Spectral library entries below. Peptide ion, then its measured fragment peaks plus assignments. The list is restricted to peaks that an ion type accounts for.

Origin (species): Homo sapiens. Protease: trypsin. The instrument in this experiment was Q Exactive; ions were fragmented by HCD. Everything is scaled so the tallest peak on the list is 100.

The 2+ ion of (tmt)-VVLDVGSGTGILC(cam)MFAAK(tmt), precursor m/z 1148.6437
230.17 96 whole tag
274.12 1 internal LC(cam)
292.08 1 internal C(cam)M
301.24 38 a1
328.19 2 internal VLD
329.24 74 b1
350.15 1 internal MFA
376.28 39 y1
400.31 11 a2
428.31 59 b2
439.15 2 internal C(cam)MF
447.31 34 y2
513.40 4 a3
518.35 25 y3
541.39 23 b3
656.42 100 b4
665.42 17 y4
727.49 4 a5
755.49 18 b5
796.46 11 y5
812.51 13 b6
871.55 3 a7
899.54 6 b7
938.56 1 b8-H2O
956.49 14 y6
956.57 3 b8
1029.62 3 a9
1057.61 6 b9
1069.58 11 y7
1096.62 3 b10-H2O
1114.63 13 b10
1182.65 2 y8
1199.72 4 a11
1227.71 6 b11
1239.67 5 y9
1397.75 5 y11
1484.78 4 y12
1485.78 4 y12 isotope
1500.83 1 b13
1541.81 8 y13
1542.81 11 y13 isotope
1631.88 2 b14
1640.87 7 y14
1755.89 4 y15
1756.90 4 y15 isotope
1850.97 1 y16-H2O
1968.06 2 y17
Confidence in the match: high, 99%